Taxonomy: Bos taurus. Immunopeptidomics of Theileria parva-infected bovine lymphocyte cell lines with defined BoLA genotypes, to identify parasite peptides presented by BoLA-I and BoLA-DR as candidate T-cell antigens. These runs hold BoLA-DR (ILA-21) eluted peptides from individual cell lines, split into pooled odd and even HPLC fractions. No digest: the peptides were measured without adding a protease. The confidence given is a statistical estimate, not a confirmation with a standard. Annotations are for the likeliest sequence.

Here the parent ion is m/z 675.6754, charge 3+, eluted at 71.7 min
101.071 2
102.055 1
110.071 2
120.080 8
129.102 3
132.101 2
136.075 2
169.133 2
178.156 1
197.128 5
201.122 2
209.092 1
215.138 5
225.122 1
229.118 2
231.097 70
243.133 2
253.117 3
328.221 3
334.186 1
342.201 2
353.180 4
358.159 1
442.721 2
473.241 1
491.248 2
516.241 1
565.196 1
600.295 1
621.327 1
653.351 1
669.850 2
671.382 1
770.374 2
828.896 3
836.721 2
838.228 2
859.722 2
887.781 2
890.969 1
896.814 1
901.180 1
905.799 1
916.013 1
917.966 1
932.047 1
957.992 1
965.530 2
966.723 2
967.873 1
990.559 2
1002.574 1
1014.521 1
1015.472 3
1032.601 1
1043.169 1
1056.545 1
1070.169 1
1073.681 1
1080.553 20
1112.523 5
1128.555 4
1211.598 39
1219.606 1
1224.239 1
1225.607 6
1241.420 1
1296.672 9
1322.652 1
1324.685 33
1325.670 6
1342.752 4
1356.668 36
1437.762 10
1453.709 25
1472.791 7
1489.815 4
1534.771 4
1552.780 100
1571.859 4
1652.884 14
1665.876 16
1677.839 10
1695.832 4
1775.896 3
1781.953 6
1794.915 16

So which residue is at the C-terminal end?
Aspartate (D)

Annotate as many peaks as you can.
1552.78 b_13 | 231.10 y_2 | 1211.60 b_10 | 1324.69 b_11 | 1080.55 b_9 | 1665.88 b_14 | 1794.92 b_15 | 1437.76 b_12 | 197.13 b_2 | 215.14 internal-LE-CO | 1534.77 b_13-H2O | 101.07 Imm-Q | 136.08 Imm-Y | 965.53 b_8 | 229.12 internal-LD | 169.13 a_2 | 201.12 internal-LD-CO | 243.13 internal-LE | 342.20 internal-ILD | 110.07 Imm-H | 225.12 internal-LE-H2O | 102.06 Imm-E | 334.19 b_3 | 358.16 internal-DLE | 653.35 b_5 | 473.24 internal-LDMI

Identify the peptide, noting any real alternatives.
VPHYRQALDMILDLEPD [confident, 99%]

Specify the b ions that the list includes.
b2, b3, b5, b8, b9, b10, b11, b12, b13, b14 and b15.

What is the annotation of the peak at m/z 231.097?
Peak at m/z 231.097, assigned y_2: the last 2 residues (PD), charge 1+.

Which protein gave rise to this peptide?
Casein kinase II subunit beta (CSNK2B, P67868), residues 43 to 59.

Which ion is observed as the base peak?
m/z 1552.780, ion b_13, the first 13 residues (VPHYRQALDMILD), charge 1+.